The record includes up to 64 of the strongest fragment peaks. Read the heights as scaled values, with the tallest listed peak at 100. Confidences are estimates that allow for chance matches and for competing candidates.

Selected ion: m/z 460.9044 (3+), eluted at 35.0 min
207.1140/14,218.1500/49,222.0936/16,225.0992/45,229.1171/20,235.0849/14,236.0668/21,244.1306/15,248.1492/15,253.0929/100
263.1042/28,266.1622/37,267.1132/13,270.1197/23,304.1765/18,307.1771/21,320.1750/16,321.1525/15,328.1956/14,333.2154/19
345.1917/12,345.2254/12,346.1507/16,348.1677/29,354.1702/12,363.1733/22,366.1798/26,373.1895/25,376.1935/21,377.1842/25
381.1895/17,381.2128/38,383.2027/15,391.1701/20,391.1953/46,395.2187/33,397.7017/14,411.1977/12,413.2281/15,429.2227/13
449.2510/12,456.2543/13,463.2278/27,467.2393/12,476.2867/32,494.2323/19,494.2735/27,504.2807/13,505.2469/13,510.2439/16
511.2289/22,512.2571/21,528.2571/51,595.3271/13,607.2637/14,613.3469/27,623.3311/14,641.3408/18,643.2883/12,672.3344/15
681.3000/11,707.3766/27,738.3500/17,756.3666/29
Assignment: IDHKFDLMYAK
Confidence in the match: 0.99
Modified residues: none
Monoisotopic mass: 1379.6908 Da
Precursor error: +0.4 ppm
Explained intensity: 32%
Order taken from the database: I1-D2, A10-K11
Matched peaks:
- y2, 218.1500
- b2, 229.1171
- b3-H2O, 348.1677
- b3, 366.1798
- internal DHK, 381.1895
- y3, 381.2128
- internal KFD, 391.1953
- internal HKF, 413.2281
- b4, 494.2735
- internal KFDL, 504.2807
- y4, 512.2571
- internal DHKF, 528.2571
- a5, 613.3469
- b5-H2O, 623.3311
- b5, 641.3408
- b6-H2O, 738.3500
- b6, 756.3666

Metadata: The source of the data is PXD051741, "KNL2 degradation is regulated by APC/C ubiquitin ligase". This one is from Arabidopsis thaliana. Conditions of this sample: extract: IgG bead affinity purification, in-gel tryptic digest. The protease here was trypsin. Which instrument? maXis.